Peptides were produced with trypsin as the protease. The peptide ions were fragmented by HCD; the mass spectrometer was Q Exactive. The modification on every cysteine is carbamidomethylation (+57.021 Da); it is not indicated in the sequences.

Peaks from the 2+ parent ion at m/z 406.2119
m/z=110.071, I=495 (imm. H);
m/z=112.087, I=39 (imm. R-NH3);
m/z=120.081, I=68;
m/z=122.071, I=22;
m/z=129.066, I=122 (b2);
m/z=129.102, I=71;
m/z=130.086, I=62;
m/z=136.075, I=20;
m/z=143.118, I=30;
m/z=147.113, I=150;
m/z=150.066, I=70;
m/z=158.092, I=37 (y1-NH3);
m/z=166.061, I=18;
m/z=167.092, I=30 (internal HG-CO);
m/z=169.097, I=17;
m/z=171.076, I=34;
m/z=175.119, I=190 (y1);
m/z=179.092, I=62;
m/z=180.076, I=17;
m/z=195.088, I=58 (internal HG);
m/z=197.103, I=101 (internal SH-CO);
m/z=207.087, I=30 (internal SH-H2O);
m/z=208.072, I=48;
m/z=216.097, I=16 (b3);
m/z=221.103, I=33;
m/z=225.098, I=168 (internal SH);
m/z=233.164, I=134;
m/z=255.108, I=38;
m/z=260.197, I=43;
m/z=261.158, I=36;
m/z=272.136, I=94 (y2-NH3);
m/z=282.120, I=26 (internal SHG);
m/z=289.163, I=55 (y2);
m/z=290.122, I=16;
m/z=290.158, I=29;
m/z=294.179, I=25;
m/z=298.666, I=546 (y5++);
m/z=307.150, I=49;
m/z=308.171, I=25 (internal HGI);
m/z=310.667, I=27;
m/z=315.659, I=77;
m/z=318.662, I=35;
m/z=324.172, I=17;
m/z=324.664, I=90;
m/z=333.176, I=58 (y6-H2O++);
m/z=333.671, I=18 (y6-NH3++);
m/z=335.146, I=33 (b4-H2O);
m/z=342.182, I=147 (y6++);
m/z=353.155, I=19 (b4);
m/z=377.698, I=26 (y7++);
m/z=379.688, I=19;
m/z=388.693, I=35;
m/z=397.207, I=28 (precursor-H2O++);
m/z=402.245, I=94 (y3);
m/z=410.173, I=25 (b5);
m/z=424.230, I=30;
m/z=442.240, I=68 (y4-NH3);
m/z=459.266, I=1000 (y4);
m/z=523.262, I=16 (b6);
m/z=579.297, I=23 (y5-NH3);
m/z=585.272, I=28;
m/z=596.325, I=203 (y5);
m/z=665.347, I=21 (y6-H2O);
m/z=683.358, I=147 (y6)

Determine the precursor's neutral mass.
Using (m/z − 1.00728) × 2, the mass is 810.409 Da.

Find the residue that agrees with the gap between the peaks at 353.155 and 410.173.
Here the gap is 57.018, a match for glycine (G) with its residue mass of 57.021.

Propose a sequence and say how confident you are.
  GASHGINR (confidence 0.99)

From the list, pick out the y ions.
y1, y2, y3, y4, y5, y6 and y7.

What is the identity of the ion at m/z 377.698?
m/z 377.698: y7++, the last 7 residues (ASHGINR), charge 2+.

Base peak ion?
The peak at m/z 459.266 comes from y4, that is, the last 4 residues (GINR), charge 1+.